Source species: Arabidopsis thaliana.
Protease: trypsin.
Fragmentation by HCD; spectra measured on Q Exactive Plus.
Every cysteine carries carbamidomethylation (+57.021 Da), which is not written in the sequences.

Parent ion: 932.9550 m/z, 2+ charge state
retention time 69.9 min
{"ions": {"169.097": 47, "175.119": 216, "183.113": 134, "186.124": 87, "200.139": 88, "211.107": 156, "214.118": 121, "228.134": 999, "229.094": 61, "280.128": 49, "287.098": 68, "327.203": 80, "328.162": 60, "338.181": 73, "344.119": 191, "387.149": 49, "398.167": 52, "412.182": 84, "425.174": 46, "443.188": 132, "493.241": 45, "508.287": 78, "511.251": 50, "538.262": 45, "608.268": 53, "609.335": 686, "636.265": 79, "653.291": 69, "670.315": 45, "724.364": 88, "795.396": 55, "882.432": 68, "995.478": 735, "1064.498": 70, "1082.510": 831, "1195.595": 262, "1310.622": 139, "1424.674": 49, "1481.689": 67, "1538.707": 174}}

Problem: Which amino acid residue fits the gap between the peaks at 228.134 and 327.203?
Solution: The difference is 99.069, which corresponds to valine (V), residue mass 99.068.

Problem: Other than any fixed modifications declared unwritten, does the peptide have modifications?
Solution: Yes (oxidation on P10).

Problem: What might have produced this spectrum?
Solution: LNVGGNDISP(ox)SADTGLYR
Confidence: 90%
Next best: n/a

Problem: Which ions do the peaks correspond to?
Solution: 175.119 y1 | 186.124 int(NV-CO) | 200.139 a2 | 211.107 b2-NH3 | 214.118 int(NV) | 228.134 b2 | 229.094 int(GGN) | 287.098 int(GND) | 327.203 b3 | 328.162 int(NVGG) | 338.181 y2 | 344.119 int(GGND) | 387.149 int(P(ox)SAD) | 508.287 y4 | 538.262 b6-NH3 | 609.335 y5 | 653.291 b7-NH3 | 670.315 b7 | 724.364 y6 | 795.396 y7 | 882.432 y8 | 995.478 y9 | 1064.498 y10-H2O | 1082.510 y10 | 1195.595 y11 | 1310.622 y12 | 1424.674 y13 | 1481.689 y14 | 1538.707 y15

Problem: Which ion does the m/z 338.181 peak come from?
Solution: It is y2 at m/z 338.181: the last 2 residues (YR), charge 1+.